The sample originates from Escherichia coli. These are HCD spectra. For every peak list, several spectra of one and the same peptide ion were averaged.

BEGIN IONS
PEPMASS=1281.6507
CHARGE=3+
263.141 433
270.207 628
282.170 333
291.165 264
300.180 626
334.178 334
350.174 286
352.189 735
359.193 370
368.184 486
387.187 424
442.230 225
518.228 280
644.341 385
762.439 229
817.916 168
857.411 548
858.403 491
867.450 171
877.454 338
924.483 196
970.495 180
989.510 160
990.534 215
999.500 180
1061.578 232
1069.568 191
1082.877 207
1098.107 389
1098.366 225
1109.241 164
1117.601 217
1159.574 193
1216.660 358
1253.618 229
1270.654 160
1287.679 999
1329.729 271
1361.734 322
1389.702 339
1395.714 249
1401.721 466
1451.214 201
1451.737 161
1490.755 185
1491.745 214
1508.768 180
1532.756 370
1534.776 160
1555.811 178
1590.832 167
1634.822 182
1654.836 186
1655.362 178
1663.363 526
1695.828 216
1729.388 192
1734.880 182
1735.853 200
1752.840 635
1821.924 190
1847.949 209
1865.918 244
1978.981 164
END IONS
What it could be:
#1 TDGLMPVIVQHAVSGEVLMLGYMNPEALDKTLESGK (prob. 90%)
Modified residues: none
Monoisotopic mass: 3841.9304 Da
Matched intensity: 45%
Species: Escherichia coli
Order taken from the database: T1-L4, P6-I8, V9-V13, S14-E16, L18-M19, P25-E26, K30-E33, S34-K36
Labelled peaks: y3 291.165; y7 762.439; y8 877.454; y9 990.534; y10 1061.578; y12 1287.679; y12(2+) 644.341; y13 1401.721; y14 1532.756; y15 1695.828; y16 1752.840; y17 1865.918; y28(2+) 1508.768; y31(2+) 1663.363; b4 387.187; b5 518.228; b13 1361.734; b16 1634.822; b16(2+) 817.916; b17(2+) 867.450; b19(2+) 989.510; y12-17 1270.654; y17-18 1847.949; y18-18 1978.981; y31-17(2+) 1654.836; a4 359.193; internal-LGY 334.178; y31-17(2+) isotope 1655.362